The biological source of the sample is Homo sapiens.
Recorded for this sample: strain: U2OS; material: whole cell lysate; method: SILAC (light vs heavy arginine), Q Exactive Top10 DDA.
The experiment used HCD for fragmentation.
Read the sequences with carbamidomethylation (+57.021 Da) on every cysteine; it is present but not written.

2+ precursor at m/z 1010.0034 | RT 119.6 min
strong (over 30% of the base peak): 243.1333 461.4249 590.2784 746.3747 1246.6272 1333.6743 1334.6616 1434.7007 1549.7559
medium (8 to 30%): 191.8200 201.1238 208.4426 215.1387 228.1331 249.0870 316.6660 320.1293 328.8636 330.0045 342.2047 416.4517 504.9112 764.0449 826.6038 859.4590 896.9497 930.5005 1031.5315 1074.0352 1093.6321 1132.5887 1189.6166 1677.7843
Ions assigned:
590.28	y6
746.37	y7 +R
859.46	y8 +L
930.50	y9 +A
1031.53	y10 +T
1132.59	y11 +T
1189.62	y12 +G
1246.63	y13 +G
1333.67	y14 +S
1434.70	y15 +T
1549.76	y16 +D
1677.78	y17 +Q
243.13	b2 +IE
342.20	b3 +V
215.14	a2
228.13	int VQ
Plausible peptides: {"IEVQDTSGGTTALRPSASTQ": "high"}
Molecular formula: C82H139N25O34
Order taken from the database: I1-E2, P15-Q20